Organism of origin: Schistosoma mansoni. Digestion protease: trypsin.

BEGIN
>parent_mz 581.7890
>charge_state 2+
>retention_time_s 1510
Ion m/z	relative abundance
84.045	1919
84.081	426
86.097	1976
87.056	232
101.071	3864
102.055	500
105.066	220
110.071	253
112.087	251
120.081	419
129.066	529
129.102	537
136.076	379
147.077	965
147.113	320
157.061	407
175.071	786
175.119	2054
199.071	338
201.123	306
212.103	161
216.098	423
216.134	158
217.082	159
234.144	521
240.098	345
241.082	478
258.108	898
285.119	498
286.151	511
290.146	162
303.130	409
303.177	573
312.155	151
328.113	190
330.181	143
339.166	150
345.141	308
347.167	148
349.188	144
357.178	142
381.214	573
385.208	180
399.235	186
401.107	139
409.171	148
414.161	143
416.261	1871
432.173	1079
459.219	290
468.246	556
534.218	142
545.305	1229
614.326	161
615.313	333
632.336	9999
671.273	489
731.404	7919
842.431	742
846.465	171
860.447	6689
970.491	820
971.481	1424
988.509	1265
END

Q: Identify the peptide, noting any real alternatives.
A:
#1 SSQEVSELQR | 99%

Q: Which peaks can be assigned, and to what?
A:
- 175.119: y1
- 303.177: y2
- 416.261: y3
- 545.305: y4
- 632.336: y5
- 731.404: y6
- 860.447: y7
- 988.509: y8
- 175.071: b2
- 303.130: b3
- 432.173: b4
- 286.151: y2-NH3
- 399.235: y3-NH3
- 614.326: y5-H2O
- 615.313: y5-NH3
- 842.431: y7-H2O
- 970.491: y8-H2O
- 971.481: y8-NH3
- 157.061: b2-H2O
- 285.119: b3-H2O
- 414.161: b4-H2O
- 147.077: a2
- 199.071: internal-SE-H2O
- 216.098: internal-SQ
- 217.082: internal-SE
- 240.098: internal-QE-H2O
- 258.108: internal-QE
- 339.166: internal-QEV-H2O
- 345.141: internal-SQE
- 357.178: internal-QEV
- 84.045: Imm-E-H2O
- 86.097: Imm-L/I
- 101.071: Imm-Q
- 102.055: Imm-E
- 112.087: Imm-R-NH3

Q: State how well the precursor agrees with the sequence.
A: Calculated m/z 581.7886 implies an error of +0.7 ppm.